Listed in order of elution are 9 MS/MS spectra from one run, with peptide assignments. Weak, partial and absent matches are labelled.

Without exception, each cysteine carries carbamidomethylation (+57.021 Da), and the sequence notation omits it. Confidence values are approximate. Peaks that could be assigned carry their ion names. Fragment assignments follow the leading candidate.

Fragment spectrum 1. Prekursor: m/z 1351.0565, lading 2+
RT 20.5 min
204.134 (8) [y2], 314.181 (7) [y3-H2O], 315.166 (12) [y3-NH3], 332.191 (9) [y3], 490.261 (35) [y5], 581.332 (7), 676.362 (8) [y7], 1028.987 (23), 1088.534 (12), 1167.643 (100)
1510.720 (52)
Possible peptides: {"GYSGSQASDSEGHSEDSDTQSVSAQGK": "tentative, 60%"}

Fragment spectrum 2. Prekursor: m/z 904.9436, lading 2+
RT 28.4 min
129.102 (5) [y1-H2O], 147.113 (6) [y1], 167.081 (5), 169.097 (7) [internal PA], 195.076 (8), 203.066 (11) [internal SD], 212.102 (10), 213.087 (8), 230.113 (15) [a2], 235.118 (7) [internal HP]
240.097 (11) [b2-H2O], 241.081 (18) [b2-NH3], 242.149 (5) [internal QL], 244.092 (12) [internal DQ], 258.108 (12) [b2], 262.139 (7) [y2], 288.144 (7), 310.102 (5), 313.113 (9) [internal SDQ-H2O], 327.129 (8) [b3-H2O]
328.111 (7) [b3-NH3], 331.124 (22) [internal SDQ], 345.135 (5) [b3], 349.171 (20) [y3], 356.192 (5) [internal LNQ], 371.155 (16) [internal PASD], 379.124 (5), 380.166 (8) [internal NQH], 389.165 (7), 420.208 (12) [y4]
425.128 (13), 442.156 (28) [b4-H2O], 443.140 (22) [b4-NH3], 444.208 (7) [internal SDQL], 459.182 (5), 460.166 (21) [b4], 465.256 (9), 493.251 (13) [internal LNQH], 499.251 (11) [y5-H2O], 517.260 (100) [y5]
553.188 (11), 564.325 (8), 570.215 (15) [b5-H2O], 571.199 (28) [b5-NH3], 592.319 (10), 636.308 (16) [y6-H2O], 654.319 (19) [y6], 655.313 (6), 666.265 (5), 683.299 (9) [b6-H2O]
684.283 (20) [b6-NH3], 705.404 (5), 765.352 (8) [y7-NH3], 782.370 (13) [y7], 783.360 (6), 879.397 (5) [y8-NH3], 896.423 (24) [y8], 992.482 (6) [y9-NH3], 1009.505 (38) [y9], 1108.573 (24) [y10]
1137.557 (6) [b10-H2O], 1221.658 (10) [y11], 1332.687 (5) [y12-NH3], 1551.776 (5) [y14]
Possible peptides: {"QESDQLVLNQHPASDK": "firm, 99%"}
Formula: C75H121N23O29
From protein: Desmoplakin (DSP, P15924)
Stretches of unproven order: Q1-E2

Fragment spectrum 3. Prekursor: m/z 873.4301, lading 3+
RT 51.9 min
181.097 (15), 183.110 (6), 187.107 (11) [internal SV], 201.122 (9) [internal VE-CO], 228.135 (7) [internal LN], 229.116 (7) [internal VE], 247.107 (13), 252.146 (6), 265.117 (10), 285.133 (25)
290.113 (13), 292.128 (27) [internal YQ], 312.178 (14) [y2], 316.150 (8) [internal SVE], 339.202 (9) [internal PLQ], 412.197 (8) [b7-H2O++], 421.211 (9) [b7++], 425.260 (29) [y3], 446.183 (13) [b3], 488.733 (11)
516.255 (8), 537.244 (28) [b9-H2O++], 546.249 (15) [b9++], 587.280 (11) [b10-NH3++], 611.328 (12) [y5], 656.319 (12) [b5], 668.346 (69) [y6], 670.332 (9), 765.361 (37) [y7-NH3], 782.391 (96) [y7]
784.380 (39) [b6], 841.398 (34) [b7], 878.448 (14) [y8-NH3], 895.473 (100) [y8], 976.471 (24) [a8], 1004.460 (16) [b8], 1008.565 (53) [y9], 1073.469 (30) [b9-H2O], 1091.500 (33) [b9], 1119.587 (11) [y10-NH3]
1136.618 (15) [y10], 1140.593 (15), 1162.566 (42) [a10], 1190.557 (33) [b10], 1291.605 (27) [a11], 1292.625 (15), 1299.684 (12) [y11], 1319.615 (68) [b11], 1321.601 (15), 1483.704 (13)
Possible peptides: {"CERPLQGYSVEYQLLNGGELHR": "firm, 99%"}
Formula: C113H176N34O36S
From protein: Integrin beta-4 (ITGB4, P16144)
Stretches of unproven order: C1-R3, P4-L5, G18-E19, H21-R22

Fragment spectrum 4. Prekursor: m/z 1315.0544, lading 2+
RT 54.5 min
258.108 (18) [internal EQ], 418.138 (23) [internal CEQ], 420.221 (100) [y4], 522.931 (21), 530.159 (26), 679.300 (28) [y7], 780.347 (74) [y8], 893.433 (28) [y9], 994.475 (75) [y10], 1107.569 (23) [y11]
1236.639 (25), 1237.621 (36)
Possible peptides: {"ELCEQECEWEEITITGSDGSTR": "good, 90%"}
Formula: C106H165N29O45S2
From protein: Desmoplakin (DSP, P15924)
Stretches of unproven order: E1-E11, G16-D18, G19-R22

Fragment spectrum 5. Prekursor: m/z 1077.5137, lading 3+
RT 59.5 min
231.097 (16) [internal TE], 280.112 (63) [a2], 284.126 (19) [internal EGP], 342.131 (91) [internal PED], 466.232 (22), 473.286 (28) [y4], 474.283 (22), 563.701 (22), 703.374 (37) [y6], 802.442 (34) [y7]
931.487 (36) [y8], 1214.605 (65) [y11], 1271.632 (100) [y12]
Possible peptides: {"CFPEDIAQQNLIVSNTEGPGEEVTEANIR": "tentative, 60%"}

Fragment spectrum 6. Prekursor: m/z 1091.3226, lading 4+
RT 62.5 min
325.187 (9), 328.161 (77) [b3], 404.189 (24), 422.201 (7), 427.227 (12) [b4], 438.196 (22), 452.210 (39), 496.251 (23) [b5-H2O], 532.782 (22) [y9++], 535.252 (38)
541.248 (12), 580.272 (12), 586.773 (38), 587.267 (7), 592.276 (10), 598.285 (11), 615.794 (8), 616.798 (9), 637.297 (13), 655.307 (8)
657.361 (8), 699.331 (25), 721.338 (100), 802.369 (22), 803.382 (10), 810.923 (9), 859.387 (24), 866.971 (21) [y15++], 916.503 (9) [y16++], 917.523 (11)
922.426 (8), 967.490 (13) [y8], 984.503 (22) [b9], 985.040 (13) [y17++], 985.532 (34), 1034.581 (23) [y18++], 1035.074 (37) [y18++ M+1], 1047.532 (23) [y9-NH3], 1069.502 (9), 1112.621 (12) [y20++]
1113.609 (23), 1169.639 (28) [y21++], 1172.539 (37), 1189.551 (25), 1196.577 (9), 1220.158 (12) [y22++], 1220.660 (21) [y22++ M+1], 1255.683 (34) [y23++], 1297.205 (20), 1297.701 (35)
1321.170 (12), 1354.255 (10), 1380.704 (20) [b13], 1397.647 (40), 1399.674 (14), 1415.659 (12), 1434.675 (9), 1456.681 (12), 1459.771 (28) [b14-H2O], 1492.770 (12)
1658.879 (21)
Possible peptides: {"NNVVSVNKEPVAEPDIM[Oxidation]ATNGVVHVITNVLQPPANRPQER": "good, 90%"}
Formula: C187H309N57O61S
From protein: Transforming growth factor-beta-induced protein ig-h3 (TGFBI, Q15582)
Stretches of unproven order: N1-V3, S5-E9, P10-E13, P14-M17, G21-V22, I26-Q31, P33-R40

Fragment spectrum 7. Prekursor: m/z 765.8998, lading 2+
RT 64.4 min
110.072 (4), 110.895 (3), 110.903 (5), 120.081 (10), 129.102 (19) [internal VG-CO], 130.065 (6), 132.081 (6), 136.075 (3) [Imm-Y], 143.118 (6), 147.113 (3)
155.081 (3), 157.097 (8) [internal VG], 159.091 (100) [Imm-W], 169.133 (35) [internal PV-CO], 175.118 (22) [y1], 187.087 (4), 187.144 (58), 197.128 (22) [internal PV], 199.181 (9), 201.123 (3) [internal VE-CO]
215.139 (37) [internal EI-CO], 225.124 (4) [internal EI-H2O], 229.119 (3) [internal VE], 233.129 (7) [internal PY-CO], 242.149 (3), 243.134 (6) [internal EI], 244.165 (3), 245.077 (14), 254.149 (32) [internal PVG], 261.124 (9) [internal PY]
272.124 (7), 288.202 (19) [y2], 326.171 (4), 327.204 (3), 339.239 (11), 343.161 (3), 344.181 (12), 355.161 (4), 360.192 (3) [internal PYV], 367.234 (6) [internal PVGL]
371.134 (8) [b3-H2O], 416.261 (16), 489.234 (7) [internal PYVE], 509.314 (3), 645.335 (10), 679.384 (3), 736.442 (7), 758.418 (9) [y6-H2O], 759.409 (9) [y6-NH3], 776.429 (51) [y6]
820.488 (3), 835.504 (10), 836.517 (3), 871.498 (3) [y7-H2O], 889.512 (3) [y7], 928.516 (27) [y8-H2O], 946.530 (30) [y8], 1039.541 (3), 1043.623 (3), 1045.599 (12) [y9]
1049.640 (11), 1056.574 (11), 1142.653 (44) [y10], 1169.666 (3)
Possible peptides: {"DSWPVGLPYVEIR": "firm, 99%"}
Formula: C72H107N17O20
From protein: Alkaline ceramidase 1 (ACER1, Q8TDN7)
Stretches of unproven order: D1-W3, P8-E11

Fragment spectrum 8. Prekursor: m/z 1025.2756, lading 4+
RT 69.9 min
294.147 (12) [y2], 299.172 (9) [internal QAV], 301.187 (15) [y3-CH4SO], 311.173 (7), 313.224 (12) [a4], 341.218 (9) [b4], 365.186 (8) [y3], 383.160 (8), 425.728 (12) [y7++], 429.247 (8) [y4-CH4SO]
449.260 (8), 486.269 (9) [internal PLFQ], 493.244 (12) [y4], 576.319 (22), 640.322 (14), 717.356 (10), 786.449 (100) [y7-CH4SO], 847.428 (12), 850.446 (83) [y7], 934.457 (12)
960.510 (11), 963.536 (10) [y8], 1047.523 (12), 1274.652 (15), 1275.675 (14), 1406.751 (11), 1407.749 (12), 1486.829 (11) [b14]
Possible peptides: {"AGLVSPELHEQLLVAEQAVTGHHDPFSGSQIPLFQAM[Oxidation]K": "tentative, 60%"}

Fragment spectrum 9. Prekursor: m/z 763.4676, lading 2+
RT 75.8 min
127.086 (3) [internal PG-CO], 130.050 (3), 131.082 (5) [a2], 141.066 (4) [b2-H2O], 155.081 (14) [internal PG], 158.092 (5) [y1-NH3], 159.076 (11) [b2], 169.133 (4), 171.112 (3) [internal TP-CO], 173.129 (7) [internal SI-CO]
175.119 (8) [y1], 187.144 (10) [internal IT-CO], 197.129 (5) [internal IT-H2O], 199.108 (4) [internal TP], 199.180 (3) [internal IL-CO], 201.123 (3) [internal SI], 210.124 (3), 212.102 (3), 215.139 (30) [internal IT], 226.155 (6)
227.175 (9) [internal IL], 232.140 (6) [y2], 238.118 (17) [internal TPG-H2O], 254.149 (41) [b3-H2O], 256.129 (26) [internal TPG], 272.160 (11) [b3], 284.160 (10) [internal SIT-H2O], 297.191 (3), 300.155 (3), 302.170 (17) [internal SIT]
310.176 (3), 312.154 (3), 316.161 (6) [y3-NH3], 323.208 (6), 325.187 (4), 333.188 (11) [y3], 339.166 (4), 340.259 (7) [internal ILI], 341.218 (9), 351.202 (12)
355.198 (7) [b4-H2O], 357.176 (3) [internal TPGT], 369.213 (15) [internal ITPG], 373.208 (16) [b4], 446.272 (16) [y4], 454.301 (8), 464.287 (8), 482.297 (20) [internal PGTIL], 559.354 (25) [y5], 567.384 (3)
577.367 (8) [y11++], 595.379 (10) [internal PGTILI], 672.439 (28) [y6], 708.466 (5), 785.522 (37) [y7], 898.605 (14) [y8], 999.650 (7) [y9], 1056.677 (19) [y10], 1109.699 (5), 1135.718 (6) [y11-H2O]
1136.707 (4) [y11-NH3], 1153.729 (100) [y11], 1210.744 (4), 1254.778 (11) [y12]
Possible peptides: {"ASITPGTILIILTGR": "firm, 99%"}
Formula: C69H124N18O20
From protein: Large ribosomal subunit protein eL6 (RPL6, Q02878)
Stretches of unproven order: A1-S2

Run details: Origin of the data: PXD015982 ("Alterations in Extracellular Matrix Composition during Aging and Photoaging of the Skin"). The sample was sourced from Homo sapiens. The study examines how intrinsic aging and photoaging change the proteomic composition of the human dermal extracellular matrix. Skin from six donors in two groups (likely young and aged) was sampled at the hip, the inner arm (sun-protected) and the forearm (sun-exposed). Each sample was split into sequential cellular, soluble ECM and insoluble ECM fractions, which were analysed separately. Cryo-milled skin was extracted step-wise into a cellular fraction (NaCl/CHAPS), a soluble ECM fraction (chaotrope) and an insoluble ECM fraction (CNBr digest). Each fraction was digested by FASP with trypsin and analysed by nanoLC C18 120-min gradient on an LTQ Orbitrap Velos with top-20 CID. Conditions of this sample: material: skin, inner arm (sun-protected). Enzyme used for proteolysis: trypsin. The measurements were made on LTQ Orbitrap Velos.